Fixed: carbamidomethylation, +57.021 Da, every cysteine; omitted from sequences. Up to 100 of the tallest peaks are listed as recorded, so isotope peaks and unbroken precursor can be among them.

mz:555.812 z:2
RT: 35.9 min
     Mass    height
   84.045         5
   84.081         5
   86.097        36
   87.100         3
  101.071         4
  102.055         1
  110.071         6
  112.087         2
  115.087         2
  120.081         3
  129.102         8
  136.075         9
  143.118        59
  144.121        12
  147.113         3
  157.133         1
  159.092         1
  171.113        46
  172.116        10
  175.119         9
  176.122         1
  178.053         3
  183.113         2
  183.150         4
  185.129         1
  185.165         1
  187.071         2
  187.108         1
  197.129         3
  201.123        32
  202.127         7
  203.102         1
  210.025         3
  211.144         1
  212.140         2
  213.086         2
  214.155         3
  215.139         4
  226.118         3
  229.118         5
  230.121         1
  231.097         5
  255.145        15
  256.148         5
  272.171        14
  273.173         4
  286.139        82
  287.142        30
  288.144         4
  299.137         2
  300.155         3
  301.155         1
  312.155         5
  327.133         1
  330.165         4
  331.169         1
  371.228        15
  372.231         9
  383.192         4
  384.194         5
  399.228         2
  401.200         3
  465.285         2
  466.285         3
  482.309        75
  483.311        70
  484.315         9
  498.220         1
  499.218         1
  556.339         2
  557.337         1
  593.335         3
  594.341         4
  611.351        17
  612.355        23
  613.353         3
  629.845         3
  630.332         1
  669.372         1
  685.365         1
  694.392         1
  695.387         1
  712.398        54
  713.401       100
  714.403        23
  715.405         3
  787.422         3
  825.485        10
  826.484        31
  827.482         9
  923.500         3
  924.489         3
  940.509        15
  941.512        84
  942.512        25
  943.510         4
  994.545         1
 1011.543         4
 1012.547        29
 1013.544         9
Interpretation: VADITEPLPR [99%]
Molecular formula: C49H83N13O16 | Calculated monoisotopic mass: 1109.6081 Da | Taxon: Amycolatopsis mediterranei | Precursor neutral mass: 1109.609 Da | Order taken from the database: P7-L8
Assigned peaks: 84.045 [imm(E-H2O)] | 86.097 [imm(L/I)] | 87.100 [imm(L/I) M+1] | 102.055 [imm(E)] | 112.087 [imm(R-NH3)] | 143.118 [a2] | 144.121 [a2 M+1] | 171.113 [b2] | 172.116 [b2 M+1] | 175.119 [y1] | 176.122 [y1 M+1] | 183.150 [int(PL-CO)] | 187.071 [int(AD)] | 197.129 [int(IT-H2O)] | 201.123 [int(DI-CO)] | 202.127 [int(DI-CO) M+1] | 203.102 [int(TE-CO)] | 211.144 [int(PL)] | 213.086 [int(TE-H2O)] | 215.139 [int(IT)] | 229.118 [int(DI)] | 230.121 [int(DI) M+1] | 231.097 [int(TE)] | 255.145 [y2-NH3] | 256.148 [y2-NH3 M+1] | 272.171 [y2] | 273.173 [y2 M+1] | 286.139 [b3] | 287.142 [b3 M+1] | 288.144 [b3 M+2] | 300.155 [int(ADI)] | 312.155 [int(DIT-H2O)] | 330.165 [int(DIT)] | 331.169 [int(DIT) M+1] | 371.228 [a4] | 399.228 [b4] | 401.200 [int(ADIT)] | 465.285 [y4-NH3] | 482.309 [y4] | 593.335 [y5-H2O] | 611.351 [y5] | 694.392 [y6-H2O] | 712.398 [y6] | 825.485 [y7] | 940.509 [y8] | 1011.543 [y9]

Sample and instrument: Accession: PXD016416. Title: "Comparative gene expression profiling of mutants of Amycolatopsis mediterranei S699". The sample is from Amycolatopsis mediterranei S699. Sample conditions: material: cells. The digest was prepared with trypsin. Spectrometer: Q Exactive.